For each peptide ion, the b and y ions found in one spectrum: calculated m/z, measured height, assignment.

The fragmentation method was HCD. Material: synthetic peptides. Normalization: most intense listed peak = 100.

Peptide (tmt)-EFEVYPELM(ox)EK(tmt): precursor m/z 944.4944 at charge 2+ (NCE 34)
<peaks>
359.213,53% b1
376.276,47% y1
505.318,20% y2
506.281,22% b2
635.324,100% b3
652.354,8% y3
734.392,92% b4
765.438,8% y4
894.480,4% y5
897.456,90% b5
991.533,33% y6
1123.551,10% b7
1154.596,12% y7
1236.635,8% b8
1253.665,6% y8
1383.670,4% b9
</peaks>

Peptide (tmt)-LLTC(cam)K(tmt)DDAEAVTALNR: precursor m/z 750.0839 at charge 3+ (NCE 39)
<peaks>
175.119,87% y1
289.162,10% y2
343.254,99% b1
456.338,31% b2
473.283,9% y4
537.841,8% b5++
557.386,13% b3
574.331,20% y5
595.354,33% b6++
652.868,100% b7++
673.399,17% y6
688.386,22% b8++
717.417,10% b4
744.436,52% y7
752.908,71% b9++
788.426,56% b10++
837.960,29% b11++
846.433,7% y13++
873.479,13% y8
888.484,13% b12++
896.957,17% y14++
924.003,9% b13++
944.516,62% y9
953.499,15% y15++
1037.566,15% b15++
1059.543,25% y10
1174.570,8% y11
</peaks>

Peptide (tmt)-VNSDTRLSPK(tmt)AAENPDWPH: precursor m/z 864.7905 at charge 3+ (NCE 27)
<peaks>
156.077,30% y1
253.130,74% y2
329.239,4% b1
439.209,15% y3
645.341,31% b4
651.289,7% y5
765.331,4% y6
778.962,2% b10++
814.480,4% b11++
914.520,13% b13++
971.542,20% b14++
974.516,26% y15++
1077.581,100% b16++
1132.567,2% y18++
1170.621,33% b17++
1219.147,6% b18++
</peaks>

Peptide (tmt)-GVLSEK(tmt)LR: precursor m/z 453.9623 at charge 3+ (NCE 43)
<peaks>
175.119,100% y1
287.192,60% b1
288.203,13% y2
323.234,7% y3++
386.260,96% b2
387.755,1% y4++
431.271,4% y5++
487.813,4% y6++
499.344,47% b3
536.842,9% b6++
537.348,5% y7++
586.376,28% b4
715.419,21% b5
774.503,2% y4
861.536,9% y5
974.620,9% y6
</peaks>

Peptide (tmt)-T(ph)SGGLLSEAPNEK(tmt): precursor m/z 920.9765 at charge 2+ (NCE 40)
<peaks>
376.276,54% y1
411.184,15% b1
498.216,2% b2
505.318,19% y2
555.238,2% b3
612.259,5% b4
619.361,8% y3
716.414,100% y4
725.343,8% b5
787.451,36% y5
838.427,3% b6
916.494,8% y6
1003.526,18% y7
1054.502,1% b8
1116.610,8% y8
1229.694,2% y9
1286.715,2% y10
1343.737,3% y11
1430.769,4% y12
</peaks>

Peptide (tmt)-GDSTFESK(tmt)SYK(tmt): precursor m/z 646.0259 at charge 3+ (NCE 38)
<peaks>
287.192,13% b1
376.276,80% y1
402.219,100% b2
489.251,16% b3
492.318,19% y4++
535.834,71% y5++
539.339,41% y2
590.298,28% b4
600.355,20% y6++
626.371,64% y3
655.853,34% b8++
673.890,23% y7++
699.369,19% b9++
724.414,15% y8++
737.367,16% b5
767.930,73% y9++
780.901,22% b10++
825.443,14% y10++
866.409,48% b6
953.441,7% b7
1070.661,8% y5
</peaks>

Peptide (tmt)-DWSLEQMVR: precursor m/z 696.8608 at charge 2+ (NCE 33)
<peaks>
175.119,100% y1
274.187,7% y2
345.197,100% b1
431.726,7% y7++
531.276,20% b2
533.286,40% y4
618.308,33% b3
662.329,7% y5
731.393,33% b4
860.435,33% b5
862.445,27% y7
988.494,27% b6
1048.524,20% y8
1119.534,7% b7
</peaks>

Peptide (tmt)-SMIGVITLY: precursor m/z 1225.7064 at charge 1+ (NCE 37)
<peaks>
317.202,26% b1
448.243,49% b2
561.327,30% b3
618.348,100% b4
717.417,61% b5
830.501,22% b6
931.548,10% b7
</peaks>

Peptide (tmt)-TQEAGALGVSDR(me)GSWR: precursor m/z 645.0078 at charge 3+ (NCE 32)
<peaks>
175.119,39% y1
331.218,14% b1
338.188,100% y5++
361.198,3% y2
395.701,13% y6++
439.217,2% y7++
448.230,2% y3
459.276,7% b2
488.752,2% y8++
505.252,11% y4
517.262,3% y9++
573.804,2% y10++
588.319,20% b3
637.834,7% y12++
659.356,8% b4
673.352,16% y13++
675.369,3% y5
714.886,3% b12++
716.378,19% b5
737.873,5% y14++
786.913,4% b14++
787.415,39% b6
801.903,7% y15++
879.952,9% b15++
900.499,7% b7
957.520,10% b8
1056.589,2% b9
1258.648,12% b11
</peaks>

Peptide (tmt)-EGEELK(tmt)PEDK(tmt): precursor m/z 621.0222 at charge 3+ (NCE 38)
<peaks>
359.213,3% b1
376.276,10% y1
491.303,2% y2
537.832,2% y5++
545.277,2% b3
572.834,13% b6++
594.374,4% y6++
620.345,2% y3
621.361,100% b7++
658.895,2% y7++
674.319,4% b4
685.882,1% b8++
717.398,14% y4
743.396,8% b9++
751.927,4% y9++
787.404,2% b5
</peaks>

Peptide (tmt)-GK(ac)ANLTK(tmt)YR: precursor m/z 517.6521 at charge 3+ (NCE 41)
<peaks>
175.119,100% y1
229.152,14% b2++
287.192,15% b1
321.692,16% b4++
338.182,21% y2
348.224,8% y3++
378.234,14% b5++
398.748,13% y4++
455.290,12% y5++
457.297,79% b2
512.311,21% y6++
528.334,48% b3
547.830,19% y7++
607.387,48% b7++
632.882,19% y8++
642.377,96% b4
695.440,8% y3
755.461,26% b5
796.488,14% y4
856.509,13% b6
909.572,7% y5
1023.615,10% y6
1094.652,13% y7
</peaks>